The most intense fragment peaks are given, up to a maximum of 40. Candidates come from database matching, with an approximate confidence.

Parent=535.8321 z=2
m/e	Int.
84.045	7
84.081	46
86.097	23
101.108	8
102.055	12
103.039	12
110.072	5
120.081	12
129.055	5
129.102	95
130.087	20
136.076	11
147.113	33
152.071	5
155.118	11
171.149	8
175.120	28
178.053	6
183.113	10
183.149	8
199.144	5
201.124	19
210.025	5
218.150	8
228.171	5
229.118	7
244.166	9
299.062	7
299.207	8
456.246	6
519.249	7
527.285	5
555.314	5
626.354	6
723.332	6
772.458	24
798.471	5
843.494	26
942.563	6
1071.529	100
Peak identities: {"84.081": "immonium K-NH3", "101.108": "a1", "129.102": "y1-H2O", "130.087": "y1-NH3", "147.113": "y1", "201.124": "y2-NH3", "218.150": "y2", "228.171": "b2", "299.207": "b3", "456.246": "int(PTTGV)", "555.314": "int(PTTGVV)", "772.458": "y8", "843.494": "y9", "942.563": "y10"}
Proposed sequence: KVAPTTGVVAK
Assignment confidence: secure, 99%
Alternatives: -
Modified residues: none
Formula: C48H87N13O14
Calculated mass: 1069.6495 Da
Precursor mass error: +0.1 ppm
Matched intensity: 49%
Backbone bonds with an ion: 5 of 10
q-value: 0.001
Protein: External NADH-ubiquinone oxidoreductase 1, mitochondrial (NDE1, P40215)
Residues: 50-60
Neutral mass: 1069.650 Da
Stretches of unproven order: P4-V9

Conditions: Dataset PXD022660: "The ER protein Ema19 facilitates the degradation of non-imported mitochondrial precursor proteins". Organisms in this study: Chlamydomonas reinhardtii and Saccharomyces cerevisiae. Experimental condition: material: cell lysate; medium: full medium with 2% glucose; extract: GFP-Trap co-immunoprecipitation, on-bead tryptic digest. Protein cleavage by trypsin. The spectra were recorded on Q Exactive HF. These are deconvoluted peaks, so an ion of higher charge, the precursor included, can appear at its 1+ m/z.